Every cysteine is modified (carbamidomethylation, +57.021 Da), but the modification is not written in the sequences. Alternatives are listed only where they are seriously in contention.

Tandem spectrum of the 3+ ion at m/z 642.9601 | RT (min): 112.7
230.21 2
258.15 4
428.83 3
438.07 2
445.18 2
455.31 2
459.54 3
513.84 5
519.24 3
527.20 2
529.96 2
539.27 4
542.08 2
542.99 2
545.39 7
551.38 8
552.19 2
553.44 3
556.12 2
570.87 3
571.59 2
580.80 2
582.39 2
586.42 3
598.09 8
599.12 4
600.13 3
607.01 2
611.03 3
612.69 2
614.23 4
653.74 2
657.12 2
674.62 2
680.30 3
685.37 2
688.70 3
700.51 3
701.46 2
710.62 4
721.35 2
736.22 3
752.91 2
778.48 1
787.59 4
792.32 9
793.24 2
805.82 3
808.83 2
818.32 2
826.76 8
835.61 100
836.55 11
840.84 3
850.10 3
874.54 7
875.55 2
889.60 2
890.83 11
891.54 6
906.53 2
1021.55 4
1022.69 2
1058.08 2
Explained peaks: 258.15 b2, 551.38 y14-H2O^3+, 553.44 y5, 570.87 b9^2+, 700.51 y6, 701.46 y6 isotope, 710.62 y12^2+, 787.59 y7, 792.32 y13^2+, 826.76 y14-H2O^2+, 835.61 y14^2+, 874.54 y8, 875.55 y8 isotope, 890.83 b15^2+, 906.53 b7, 1021.55 y9, 1022.69 y9 isotope
Peptide call: AWSYNHFFSSFMGAFK
Conf.: confident, 99%
Modified residues: none; Matched intensity: 56%; Bonds covered: 9 of 15; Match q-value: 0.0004; Protein: Ribonucleoside-diphosphate reductase (nrdE, Q601P3); Position in protein: 93-108; Residues the ladder does not order: A1-W2, N5-F7, M12-F15

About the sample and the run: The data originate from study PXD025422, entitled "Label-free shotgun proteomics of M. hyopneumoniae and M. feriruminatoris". The study covers Mesomycoplasma hyopneumoniae 232 and Mycoplasma feriruminatoris. Proteolytic enzyme: trypsin. Instrument = LTQ Orbitrap Velos; fragmentation = CID. MS2 resolution: low (0.5 m/z tolerance).